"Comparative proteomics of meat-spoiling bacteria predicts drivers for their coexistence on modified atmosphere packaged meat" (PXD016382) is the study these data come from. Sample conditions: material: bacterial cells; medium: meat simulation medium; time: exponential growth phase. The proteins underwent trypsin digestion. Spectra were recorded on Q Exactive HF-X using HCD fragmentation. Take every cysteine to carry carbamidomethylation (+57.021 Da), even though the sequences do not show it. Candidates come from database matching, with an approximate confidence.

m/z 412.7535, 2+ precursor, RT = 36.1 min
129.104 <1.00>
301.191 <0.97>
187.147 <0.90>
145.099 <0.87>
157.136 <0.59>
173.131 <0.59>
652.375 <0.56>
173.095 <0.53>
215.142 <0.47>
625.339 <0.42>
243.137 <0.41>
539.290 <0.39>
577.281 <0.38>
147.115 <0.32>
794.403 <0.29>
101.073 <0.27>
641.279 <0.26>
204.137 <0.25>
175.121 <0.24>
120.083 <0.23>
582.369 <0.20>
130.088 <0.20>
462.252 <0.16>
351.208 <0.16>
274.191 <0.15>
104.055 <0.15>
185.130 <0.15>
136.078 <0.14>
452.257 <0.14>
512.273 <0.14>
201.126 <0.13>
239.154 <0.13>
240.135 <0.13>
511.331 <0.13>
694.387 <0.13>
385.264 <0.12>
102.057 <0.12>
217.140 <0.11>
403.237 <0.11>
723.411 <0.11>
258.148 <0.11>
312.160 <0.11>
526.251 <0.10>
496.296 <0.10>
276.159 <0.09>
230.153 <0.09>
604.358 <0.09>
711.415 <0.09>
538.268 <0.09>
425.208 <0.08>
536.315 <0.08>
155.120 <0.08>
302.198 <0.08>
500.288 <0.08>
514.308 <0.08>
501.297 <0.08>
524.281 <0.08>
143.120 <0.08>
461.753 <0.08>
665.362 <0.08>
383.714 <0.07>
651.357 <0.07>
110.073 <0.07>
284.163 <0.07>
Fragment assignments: {"y1-H2O": 129.104, "y3": 301.191, "a2": 215.142, "b2": 243.137, "y1": 147.115, "y2": 204.137, "y6": 582.369, "y1-NH3": 130.088, "y5": 511.331, "y7-NH3": 694.387, "imm E": 102.057, "y7": 711.415, "y3-NH3": 284.163}
Sequence: IEAPIPGK (very high, 99%)
PTMs: none | Formula: C38H65N9O11 | Theoretical neutral mass: 823.4804 Da | Precursor error: +14.6 ppm | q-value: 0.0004 | Neutral mass: 823.492 Da | Order taken from the database: P4-I5